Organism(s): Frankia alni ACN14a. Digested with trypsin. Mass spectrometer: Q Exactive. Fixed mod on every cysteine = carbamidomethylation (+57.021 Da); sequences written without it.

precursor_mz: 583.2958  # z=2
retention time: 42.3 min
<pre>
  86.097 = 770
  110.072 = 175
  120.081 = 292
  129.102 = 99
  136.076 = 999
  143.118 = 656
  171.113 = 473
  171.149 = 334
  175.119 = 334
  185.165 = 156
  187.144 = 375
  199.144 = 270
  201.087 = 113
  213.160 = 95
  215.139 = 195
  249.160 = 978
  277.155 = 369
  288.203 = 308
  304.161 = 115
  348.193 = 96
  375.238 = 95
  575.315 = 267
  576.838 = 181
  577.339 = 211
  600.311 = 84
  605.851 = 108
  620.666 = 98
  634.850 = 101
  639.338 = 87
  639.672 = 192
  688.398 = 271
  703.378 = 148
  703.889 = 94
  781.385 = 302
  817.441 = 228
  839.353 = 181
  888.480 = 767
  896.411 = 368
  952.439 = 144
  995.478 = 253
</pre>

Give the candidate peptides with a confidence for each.
AVVDGSSFDLR (secure)

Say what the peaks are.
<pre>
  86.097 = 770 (Imm-L/I)
  110.072 = 175 (unknown)
  120.081 = 292 (Imm-F)
  129.102 = 99 (unknown)
  136.076 = 999 (unknown)
  143.118 = 656 (a2)
  171.113 = 473 (b2)
  171.149 = 334 (unknown)
  175.119 = 334 (y1)
  185.165 = 156 (unknown)
  187.144 = 375 (unknown)
  199.144 = 270 (unknown)
  201.087 = 113 (unknown)
  213.160 = 95 (unknown)
  215.139 = 195 (unknown)
  249.160 = 978 (unknown)
  277.155 = 369 (unknown)
  288.203 = 308 (y2)
  304.161 = 115 (unknown)
  348.193 = 96 (unknown)
  375.238 = 95 (unknown)
  575.315 = 267 (unknown)
  576.838 = 181 (unknown)
  577.339 = 211 (unknown)
  600.311 = 84 (unknown)
  605.851 = 108 (unknown)
  620.666 = 98 (unknown)
  634.850 = 101 (unknown)
  639.338 = 87 (unknown)
  639.672 = 192 (unknown)
  688.398 = 271 (unknown)
  703.378 = 148 (unknown)
  703.889 = 94 (unknown)
  781.385 = 302 (y7)
  817.441 = 228 (unknown)
  839.353 = 181 (unknown)
  888.480 = 767 (unknown)
  896.411 = 368 (y8)
  952.439 = 144 (unknown)
  995.478 = 253 (y9)
</pre>

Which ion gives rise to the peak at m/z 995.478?
Peak at m/z 995.478, assigned y9: the last 9 residues (VDGSSFDLR), charge 1+.

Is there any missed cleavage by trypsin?
No missed sites.

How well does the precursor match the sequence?
We calculate m/z 583.2960, so the error is -0.4 ppm.